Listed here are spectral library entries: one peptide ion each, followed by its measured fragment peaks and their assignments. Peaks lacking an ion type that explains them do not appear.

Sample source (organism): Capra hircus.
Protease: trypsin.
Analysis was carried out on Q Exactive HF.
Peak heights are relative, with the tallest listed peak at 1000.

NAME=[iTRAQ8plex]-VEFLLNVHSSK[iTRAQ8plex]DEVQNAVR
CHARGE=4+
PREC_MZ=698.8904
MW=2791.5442
  m/z (Th)    rel_int      label
   102.055        630 E immonium
   110.071        855 H immonium
   158.093        128     y1-NH3
   175.119       1000         y1
   341.219        185   int(LLN)
   345.227        128         y3
   372.193        130 int(EFL-H2O)
   374.245        136   int(FLL)
   390.204        185   int(EFL)
   459.269        214         y4
   587.328        303         y5
   686.395        329         y6
   797.427        172     y7-H2O
   815.437        717         y7
   837.451        188      y12++
   878.461        118  y13-NH3++
   930.463        272         y8
  1000.541        164      y15++
  1057.082        117      y16++
Estimated confidence: very high

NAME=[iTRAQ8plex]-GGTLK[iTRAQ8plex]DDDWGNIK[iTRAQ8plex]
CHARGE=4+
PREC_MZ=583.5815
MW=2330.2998
  m/z (Th)    rel_int      label
   159.092        884 W immonium
   305.209        237  whole tag
   362.230        141         b1
   419.249        117         b2
   451.314       1000         y1
   492.304         71         a3
   502.289        167     b3-H2O
   520.300        260         b3
   533.346        158       b5++
   564.399        148         y2
   590.855        121       b6++
   633.386        113         b4
   648.371        157       b7++
   661.422         52     y3-NH3
   678.443         58         y3
   705.884        523       b8++
   718.440        102     y4-NH3
   735.465         70         y4
   827.435         56      b10++
   884.462         73      b11++
Estimated confidence: very high

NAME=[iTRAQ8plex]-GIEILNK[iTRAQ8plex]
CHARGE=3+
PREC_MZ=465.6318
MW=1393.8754
  m/z (Th)    rel_int      label
   102.055        166 E immonium
   199.180         22 int(IL-CO)
   215.140         20 int(IE-CO)
   227.175         17    int(IL)
   228.134         12    int(LN)
   243.134         14    int(IE)
   305.211        253  whole tag
   362.232        489         b1
   447.321        184         a2
   451.316        234         y1
   475.316        405         b2
   548.333         92     y2-NH3
   565.359        392         y2
   576.364        151         a3
   604.359       1000         b3
   661.418         19     y3-NH3
   678.442        107         y3
   689.446         61         a4
   717.443        134         b4
Estimated confidence: very high